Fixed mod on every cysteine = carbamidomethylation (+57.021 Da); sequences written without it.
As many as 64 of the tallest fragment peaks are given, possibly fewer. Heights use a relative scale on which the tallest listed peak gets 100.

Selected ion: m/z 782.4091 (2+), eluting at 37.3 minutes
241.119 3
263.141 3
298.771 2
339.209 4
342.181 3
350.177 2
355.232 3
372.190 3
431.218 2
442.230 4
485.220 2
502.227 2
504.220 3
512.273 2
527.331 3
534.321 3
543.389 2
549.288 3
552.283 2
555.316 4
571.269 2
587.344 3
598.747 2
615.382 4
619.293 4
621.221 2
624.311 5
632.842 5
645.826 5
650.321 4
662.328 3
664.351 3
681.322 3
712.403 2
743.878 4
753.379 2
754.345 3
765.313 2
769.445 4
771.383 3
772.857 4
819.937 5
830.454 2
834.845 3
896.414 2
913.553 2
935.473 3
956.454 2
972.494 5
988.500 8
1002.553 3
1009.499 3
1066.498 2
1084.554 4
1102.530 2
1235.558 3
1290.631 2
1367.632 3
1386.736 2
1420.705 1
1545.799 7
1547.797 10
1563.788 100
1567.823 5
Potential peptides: {"KPSELSELMSISDK": 0.90}
Mods: none; Molecular formula: C66H114N16O25S; Error: +11.2 ppm; Taxon: Flavobacterium johnsoniae; Measured neutral mass: 1562.804 Da; Stretches of unproven order: K1-E4, S6-E7, L8-M9, I11-K14
Fragment assignments: 442.230 = b4, 549.288 = y5, 555.316 = b5, 662.328 = y6-18, 753.379 = b7-18, 771.383 = b7, 1009.499 = y9, 1084.554 = b10-18, 1102.530 = b10, 1563.788 = parent

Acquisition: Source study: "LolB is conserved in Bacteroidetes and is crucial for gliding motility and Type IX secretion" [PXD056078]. Origin (species): Flavobacterium johnsoniae. Proteolytic enzyme: trypsin. Which instrument? timsTOF Pro.